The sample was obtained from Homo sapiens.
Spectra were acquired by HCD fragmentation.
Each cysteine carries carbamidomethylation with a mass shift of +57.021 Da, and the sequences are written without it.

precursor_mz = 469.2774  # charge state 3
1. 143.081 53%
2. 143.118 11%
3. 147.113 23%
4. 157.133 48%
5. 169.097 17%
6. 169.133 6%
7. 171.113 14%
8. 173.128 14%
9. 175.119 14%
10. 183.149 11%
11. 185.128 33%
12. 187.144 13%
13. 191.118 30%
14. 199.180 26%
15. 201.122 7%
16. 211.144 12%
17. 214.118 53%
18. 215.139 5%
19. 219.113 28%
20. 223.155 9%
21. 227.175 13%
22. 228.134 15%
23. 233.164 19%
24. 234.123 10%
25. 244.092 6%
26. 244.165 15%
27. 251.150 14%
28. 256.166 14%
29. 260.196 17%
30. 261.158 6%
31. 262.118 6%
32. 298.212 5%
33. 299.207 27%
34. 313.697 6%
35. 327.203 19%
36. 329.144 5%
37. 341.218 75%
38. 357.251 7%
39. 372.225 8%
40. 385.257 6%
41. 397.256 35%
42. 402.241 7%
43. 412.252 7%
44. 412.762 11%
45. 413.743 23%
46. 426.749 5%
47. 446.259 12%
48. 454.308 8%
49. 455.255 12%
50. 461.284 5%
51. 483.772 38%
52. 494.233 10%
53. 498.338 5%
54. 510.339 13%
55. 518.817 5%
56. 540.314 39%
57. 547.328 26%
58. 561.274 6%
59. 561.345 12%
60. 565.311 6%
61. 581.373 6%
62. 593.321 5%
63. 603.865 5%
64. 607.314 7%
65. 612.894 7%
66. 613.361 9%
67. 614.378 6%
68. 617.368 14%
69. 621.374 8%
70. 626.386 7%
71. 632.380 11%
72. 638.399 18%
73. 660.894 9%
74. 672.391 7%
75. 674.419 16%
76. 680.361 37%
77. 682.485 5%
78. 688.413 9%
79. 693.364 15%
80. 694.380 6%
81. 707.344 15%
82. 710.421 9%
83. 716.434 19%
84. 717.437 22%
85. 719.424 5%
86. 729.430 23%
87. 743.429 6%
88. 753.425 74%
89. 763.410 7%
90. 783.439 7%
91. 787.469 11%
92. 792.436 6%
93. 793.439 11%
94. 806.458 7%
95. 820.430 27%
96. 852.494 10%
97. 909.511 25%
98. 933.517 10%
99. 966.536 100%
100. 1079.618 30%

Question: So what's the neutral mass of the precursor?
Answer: (m/z − 1.00728) × 3 = 1404.810 Da.

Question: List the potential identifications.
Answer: AAAILGGVDQIHIK, confident

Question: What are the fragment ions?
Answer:
147.113,y1
260.196,y2
397.256,y3
510.339,y4
638.399,y5
753.425,y6
852.494,y7
426.749,y7++
909.511,y8
966.536,y9
483.772,y9++
1079.618,y10
540.314,y10++
632.380,y12++
143.081,b2
214.118,b3
327.203,b4
621.374,y5-NH3
446.259,y8-H2O++
299.207,a4
228.134,int. LGG
256.166,int. AAI
298.212,int. AIL
329.144,int. GGVD
341.218,int. ILGG
494.233,int. DQIH

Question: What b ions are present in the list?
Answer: b2, b3 and b4.

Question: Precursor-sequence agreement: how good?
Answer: theoretical_mz=469.2769; error=+1.0 ppm.

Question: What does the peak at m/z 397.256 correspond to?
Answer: m/z 397.256 is y3: the last 3 residues (HIK), charge 1+.

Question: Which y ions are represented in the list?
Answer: y1, y2, y3, y4, y5, y6, y7, y8, y9, y10 and y12.